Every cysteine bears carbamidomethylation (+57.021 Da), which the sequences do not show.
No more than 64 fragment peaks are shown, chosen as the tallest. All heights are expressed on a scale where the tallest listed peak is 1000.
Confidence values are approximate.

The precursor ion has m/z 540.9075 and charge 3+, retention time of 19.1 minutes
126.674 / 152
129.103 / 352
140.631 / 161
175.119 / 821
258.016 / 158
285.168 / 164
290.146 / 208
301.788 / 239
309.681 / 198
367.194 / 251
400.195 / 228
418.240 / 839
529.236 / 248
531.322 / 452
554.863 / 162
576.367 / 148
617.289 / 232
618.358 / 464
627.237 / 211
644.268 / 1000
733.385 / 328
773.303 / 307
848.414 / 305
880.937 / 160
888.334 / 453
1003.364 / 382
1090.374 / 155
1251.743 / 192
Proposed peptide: RQDEDEDDSLKDR
Est. probability: 99%
Chemical formula: C62H101N21O30
Error: -1.0 ppm
Share of listed intensity explained: 76%
Cleavages seen: 11 of 12
Protein match: FRY like transcription coactivator (Fryl, F8VQ05)
Precursor neutral mass: 1619.701 Da
Order not fixed by the main ion series: R1-Q2
Labelled peaks: {"175.12": "y1", "290.15": "y2", "418.24": "y3", "531.32": "y4", "618.36": "y5", "309.68": "y5(2+)", "733.39": "y6", "367.19": "y6(2+)", "848.41": "y7", "285.17": "b2", "400.20": "b3", "529.24": "b4", "644.27": "b5", "773.30": "b6", "888.33": "b7", "1003.36": "b8", "627.24": "b5-NH3"}

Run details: Organisms in this study: Bos taurus and Mus musculus. Sample conditions: material: retina serial section; section number: 6. The proteins were cleaved with trypsin. Fragmentation by HCD; spectra measured on Q Exactive HF.